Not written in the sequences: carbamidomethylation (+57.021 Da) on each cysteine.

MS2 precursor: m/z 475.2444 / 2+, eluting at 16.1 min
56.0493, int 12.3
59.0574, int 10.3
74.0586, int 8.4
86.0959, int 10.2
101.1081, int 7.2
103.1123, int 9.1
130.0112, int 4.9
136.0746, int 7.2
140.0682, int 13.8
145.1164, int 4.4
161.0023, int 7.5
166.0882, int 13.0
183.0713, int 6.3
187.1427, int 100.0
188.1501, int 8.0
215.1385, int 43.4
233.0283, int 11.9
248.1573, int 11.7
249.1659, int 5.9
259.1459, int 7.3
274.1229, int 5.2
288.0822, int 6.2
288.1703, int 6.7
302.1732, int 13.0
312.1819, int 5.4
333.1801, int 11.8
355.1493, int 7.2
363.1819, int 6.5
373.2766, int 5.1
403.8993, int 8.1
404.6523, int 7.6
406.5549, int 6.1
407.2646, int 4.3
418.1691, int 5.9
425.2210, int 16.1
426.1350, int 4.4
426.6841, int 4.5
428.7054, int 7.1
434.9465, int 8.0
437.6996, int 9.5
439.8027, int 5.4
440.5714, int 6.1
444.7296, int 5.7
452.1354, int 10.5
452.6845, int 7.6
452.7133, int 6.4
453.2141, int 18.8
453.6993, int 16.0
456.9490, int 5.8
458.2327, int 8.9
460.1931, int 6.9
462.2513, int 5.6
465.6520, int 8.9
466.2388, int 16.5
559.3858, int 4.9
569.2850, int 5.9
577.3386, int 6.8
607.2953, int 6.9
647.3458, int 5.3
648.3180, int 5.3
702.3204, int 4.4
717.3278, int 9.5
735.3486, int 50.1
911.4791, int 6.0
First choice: TLSGEVDTK
How sure: 0.95
PTMs: none; Monoisotopic mass: 948.4764 Da; Precursor error: -2.3 ppm; Share of listed intensity explained: 43%; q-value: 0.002; From protein: Mitochondrial outer membrane protein porin of 34 kDa (L484_001516, W9QZM5); Peptide ends: one end was not made by the enzyme; Order taken from the database: T1-L2, G4-E5, T8-K9
Matched peaks: 74.0586 = a1; 86.0959 = imm(L/I); 101.1081 = imm(K); 187.1427 = a2; 215.1385 = b2; 248.1573 = y2; 302.1732 = b3; 363.1819 = y3; 462.2513 = y4; 466.2388 = prec-H2O++; 569.2850 = b6-H2O; 648.3180 = y6; 702.3204 = b7; 717.3278 = y7-H2O; 735.3486 = y7

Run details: Biological source: Morus alba. Sample details: material: suspension culture cells; extract: total protein, phenol extraction, tryptic digest. The digest was prepared with trypsin. The mass spectrometer used was 6550 iFunnel Q-TOF LC/MS, with CID as the fragmentation method.